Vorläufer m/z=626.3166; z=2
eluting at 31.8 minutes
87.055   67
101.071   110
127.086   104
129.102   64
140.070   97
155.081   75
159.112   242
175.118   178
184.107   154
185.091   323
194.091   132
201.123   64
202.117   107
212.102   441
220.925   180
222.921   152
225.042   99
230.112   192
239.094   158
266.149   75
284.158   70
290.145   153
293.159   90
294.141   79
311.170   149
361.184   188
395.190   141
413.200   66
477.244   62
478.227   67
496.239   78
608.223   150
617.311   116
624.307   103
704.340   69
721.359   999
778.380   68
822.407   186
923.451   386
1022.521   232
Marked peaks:
175.118 → y1
624.307 → y6
721.359 → y7
361.184 → y7(2+)
822.407 → y8
923.451 → y9
1022.521 → y10
230.112 → b2
212.102 → b2-H2O
311.170 → b3-H2O
413.200 → b4-NH3
101.071 → a1
202.117 → a2
617.311 → parent-H2O(2+)
127.086 → int PG-CO
155.081 → int PG
201.123 → int TV
Assignment: QTVTTPGGTSFR
Reliability: 0.99
Competing matches: none
Chemical formula: C53H86N16O19
Theoretical neutral mass: 1250.6255 Da
Backbone bonds with an ion: 6 of 11
Protein: 3-isopropylmalate dehydratase small subunit (leuD, A0A0K2GJQ3)
Position in protein: 147-158
Protein's organism: Nitrospira moscoviensis
Order not shown by the fragments: Q1-T2, G7-F11

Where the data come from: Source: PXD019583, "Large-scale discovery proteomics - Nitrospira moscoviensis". Sample: Nitrospira moscoviensis. Sample conditions: run type: fraction series; strain: M-1; genome: NZ_CP011801.1; material: cells; medium: NOB mineral salts medium with nitrite; setting: membrane bioreactor, steady state; extract: soluble protein fraction, high pH reversed-phase fractionated; fraction: high pH fraction 3. The digesting enzyme was trypsin. Source instrument: Q Exactive.